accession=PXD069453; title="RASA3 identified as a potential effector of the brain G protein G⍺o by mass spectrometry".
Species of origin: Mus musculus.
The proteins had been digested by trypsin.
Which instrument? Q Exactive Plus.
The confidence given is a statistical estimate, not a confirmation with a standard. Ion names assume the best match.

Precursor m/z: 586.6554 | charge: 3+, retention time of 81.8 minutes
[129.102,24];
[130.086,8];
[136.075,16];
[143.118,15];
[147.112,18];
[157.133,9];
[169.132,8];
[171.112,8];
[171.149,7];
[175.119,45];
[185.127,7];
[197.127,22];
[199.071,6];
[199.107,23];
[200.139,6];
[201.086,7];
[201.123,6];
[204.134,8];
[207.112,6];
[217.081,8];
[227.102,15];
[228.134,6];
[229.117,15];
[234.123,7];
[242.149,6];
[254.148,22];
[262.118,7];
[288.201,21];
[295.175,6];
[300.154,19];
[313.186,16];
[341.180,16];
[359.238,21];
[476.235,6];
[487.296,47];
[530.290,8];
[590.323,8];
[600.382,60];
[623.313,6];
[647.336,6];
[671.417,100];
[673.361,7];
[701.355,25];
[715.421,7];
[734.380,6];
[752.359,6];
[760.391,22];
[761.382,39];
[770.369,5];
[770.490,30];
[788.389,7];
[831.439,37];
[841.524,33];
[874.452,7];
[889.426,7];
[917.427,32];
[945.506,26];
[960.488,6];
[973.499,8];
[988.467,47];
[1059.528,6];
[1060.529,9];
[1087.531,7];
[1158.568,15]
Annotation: 175.119 y1 | 288.201 y2 | 359.238 y3 | 487.296 y4 | 600.382 y5 | 671.417 y6 | 770.490 y7 | 841.524 y8 | 701.355 b6 | 788.389 b7 | 917.427 b8 | 988.467 b9 | 1087.531 b10 | 1158.568 b11 | 770.369 b7-H2O | 673.361 a6 | 760.391 a7 | 143.118 internal AV-CO | 157.133 internal AI-CO | 171.112 internal AV | 185.127 internal AI | 199.071 internal TD-H2O | 201.086 internal EA | 217.081 internal TD | 242.149 internal IQ | 300.154 internal EAV | 313.186 internal AIQ
Interpretation: LRTDSQSEAVAIQAIR [99%]
Formula: C73H128N24O26
Monoisotopic mass: 1756.9432 Da
Error: +0.7 ppm
Source protein: Arf-GAP with GTPase, ANK repeat and PH domain-containing protein 2 (Agap2, Q3UHD9)
Location: 917-932
Species: Mus musculus